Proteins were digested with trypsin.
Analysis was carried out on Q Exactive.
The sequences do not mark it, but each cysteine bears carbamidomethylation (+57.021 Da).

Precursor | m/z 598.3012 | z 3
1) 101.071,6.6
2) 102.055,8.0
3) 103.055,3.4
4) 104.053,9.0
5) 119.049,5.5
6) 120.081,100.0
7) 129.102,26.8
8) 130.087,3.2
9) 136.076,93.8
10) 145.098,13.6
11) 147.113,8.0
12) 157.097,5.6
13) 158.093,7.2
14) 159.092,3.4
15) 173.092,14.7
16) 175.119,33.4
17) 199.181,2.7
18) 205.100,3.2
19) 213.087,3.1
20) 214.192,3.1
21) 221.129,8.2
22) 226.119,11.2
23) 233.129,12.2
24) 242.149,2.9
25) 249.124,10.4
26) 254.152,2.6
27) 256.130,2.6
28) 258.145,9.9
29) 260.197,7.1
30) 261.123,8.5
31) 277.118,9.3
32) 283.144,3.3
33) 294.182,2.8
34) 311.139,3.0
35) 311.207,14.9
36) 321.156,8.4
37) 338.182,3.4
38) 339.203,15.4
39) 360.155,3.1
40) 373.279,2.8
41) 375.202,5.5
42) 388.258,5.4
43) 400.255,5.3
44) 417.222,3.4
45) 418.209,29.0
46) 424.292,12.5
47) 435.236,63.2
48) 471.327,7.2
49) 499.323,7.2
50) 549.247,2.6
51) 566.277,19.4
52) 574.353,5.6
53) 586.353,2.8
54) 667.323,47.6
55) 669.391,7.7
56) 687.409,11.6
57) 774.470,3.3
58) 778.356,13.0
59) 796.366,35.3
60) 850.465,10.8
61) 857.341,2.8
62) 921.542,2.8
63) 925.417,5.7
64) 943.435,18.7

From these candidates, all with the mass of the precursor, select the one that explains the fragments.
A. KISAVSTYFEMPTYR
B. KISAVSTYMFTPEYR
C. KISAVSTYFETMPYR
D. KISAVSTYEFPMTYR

The answer is KISAVSTYFETMPYR, option C. Matched b and y ions per candidate: 10 for A, 8 for B, 12 for C and 9 for D.

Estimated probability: 0.99
Annotation: [(175.119, "y1"), (338.182, "y2"), (435.236, "y3"), (566.277, "y4"), (667.323, "y5"), (796.366, "y6"), (943.435, "y7"), (400.255, "b4"), (499.323, "b5"), (586.353, "b6"), (687.409, "b7"), (850.465, "b8"), (158.093, "y1-NH3"), (321.156, "y2-NH3"), (418.209, "y3-NH3"), (549.247, "y4-NH3"), (778.356, "y6-H2O"), (925.417, "y7-H2O"), (311.207, "b3-H2O"), (669.391, "b7-H2O"), (417.222, "b8-NH3^2"), (214.192, "a2"), (471.327, "a5"), (233.129, "internal PY-CO"), (249.124, "internal FE-CO"), (258.145, "internal SAV"), (261.123, "internal PY"), (277.118, "internal FE"), (283.144, "internal YF-CO"), (311.139, "internal YF"), (102.055, "Imm-E"), (104.053, "Imm-M"), (120.081, "Imm-F"), (136.076, "Imm-Y")]